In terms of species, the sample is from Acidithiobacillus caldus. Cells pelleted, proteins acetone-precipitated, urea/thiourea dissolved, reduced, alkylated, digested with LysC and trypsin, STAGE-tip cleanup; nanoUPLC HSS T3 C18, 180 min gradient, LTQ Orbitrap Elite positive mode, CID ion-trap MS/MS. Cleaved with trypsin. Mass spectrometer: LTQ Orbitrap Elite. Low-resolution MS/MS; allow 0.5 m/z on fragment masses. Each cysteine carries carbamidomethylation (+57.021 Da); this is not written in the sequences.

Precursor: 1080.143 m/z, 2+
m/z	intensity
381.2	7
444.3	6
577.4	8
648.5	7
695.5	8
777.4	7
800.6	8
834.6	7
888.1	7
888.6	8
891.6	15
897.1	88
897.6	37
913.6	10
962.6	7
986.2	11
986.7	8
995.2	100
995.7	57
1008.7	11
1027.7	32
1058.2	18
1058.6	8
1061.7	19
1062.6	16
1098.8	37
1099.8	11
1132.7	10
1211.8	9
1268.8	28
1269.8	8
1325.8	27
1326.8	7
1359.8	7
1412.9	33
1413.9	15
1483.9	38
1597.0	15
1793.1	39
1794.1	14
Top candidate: AVPVPVIASGGIANLEQVLALK
Confidence in the match: 0.99
Modifications: none
Explained intensity: 75%
Cleavages seen: 13 of 21
Protein match: 1-(5-phosphoribosyl)-5-[(5-phosphoribosylamino)methylideneamino] imidazole-4-carboxamide isomerase (hisA, A0A1E7YMI9)
Residues: 189-210
Fragment matches:
y4 444.3
a7 648.5
y7 800.6
b9 834.6
y18-H2O 2+ 888.1
b10 891.6
y18 2+ 897.1
y8 913.6
y20-H2O 2+ 986.2
y20 2+ 995.2
y9 1027.7
b12 1061.7
y10 1098.8
y10 13C 1099.8
b13 1132.7
y11 1211.8
y12 1268.8
y12 13C 1269.8
y13 1325.8
y13 13C 1326.8
b15 1359.8
y14 1412.9
y14 13C 1413.9
y15 1483.9
y16 1597.0
y18 1793.1
y18 13C 1794.1